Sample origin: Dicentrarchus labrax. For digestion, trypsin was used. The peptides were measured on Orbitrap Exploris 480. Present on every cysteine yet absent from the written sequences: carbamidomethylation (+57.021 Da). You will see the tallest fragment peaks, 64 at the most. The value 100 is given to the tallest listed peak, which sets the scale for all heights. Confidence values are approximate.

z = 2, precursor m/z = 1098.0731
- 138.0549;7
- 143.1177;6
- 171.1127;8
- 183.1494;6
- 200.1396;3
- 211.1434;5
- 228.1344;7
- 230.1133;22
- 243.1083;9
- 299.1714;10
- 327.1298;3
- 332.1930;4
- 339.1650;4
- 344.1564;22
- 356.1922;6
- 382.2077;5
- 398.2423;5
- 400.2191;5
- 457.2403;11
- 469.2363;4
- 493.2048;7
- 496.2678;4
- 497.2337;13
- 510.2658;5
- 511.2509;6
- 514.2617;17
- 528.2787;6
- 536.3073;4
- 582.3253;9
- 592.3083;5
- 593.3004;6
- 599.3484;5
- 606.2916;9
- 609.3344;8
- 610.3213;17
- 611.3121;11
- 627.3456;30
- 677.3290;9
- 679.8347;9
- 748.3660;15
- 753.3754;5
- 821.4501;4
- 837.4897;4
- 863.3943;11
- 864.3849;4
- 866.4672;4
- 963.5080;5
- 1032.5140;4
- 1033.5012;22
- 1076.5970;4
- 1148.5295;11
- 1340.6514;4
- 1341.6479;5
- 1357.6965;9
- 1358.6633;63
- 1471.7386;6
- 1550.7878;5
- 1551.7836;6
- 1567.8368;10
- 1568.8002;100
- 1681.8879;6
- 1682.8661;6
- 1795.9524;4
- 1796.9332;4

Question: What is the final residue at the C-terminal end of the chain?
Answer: That is lysine (K).

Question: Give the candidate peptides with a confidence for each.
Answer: AVTQNLPLPLDGIDAALCN(deam)AK
How sure: strong, 95%

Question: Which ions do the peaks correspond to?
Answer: y4 (493.2048); y5 (606.2916); y6 (677.3290); y7 (748.3660); y8 (863.3943); y10 (1033.5012); y11 (1148.5295); y13 (1358.6633); y13++ (679.8347); y14 (1471.7386); y15 (1568.8002); y16 (1681.8879); b2 (171.1127); b4 (400.2191); b5 (514.2617); b6 (627.3456); b8 (837.4897); y2-H2O (200.1396); y13-H2O (1340.6514); y13-NH3 (1341.6479); y15-H2O (1550.7878); y15-NH3 (1551.7836); b4-H2O (382.2077); b5-NH3 (497.2337); b6-H2O (609.3344); b6-NH3 (610.3213); a2 (143.1177); a6 (599.3484); internal LP-CO (183.1494); internal LP (211.1434); internal NL (228.1344); internal TQ (230.1133); internal QN (243.1083); internal TQN (344.1564); internal QNL (356.1922); internal TQNL (457.2403); internal PLPLD (536.3073)

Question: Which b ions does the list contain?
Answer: b2, b4, b5, b6 and b8.

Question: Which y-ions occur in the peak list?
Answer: y4, y5, y6, y7, y8, y10, y11, y13, y14, y15 and y16.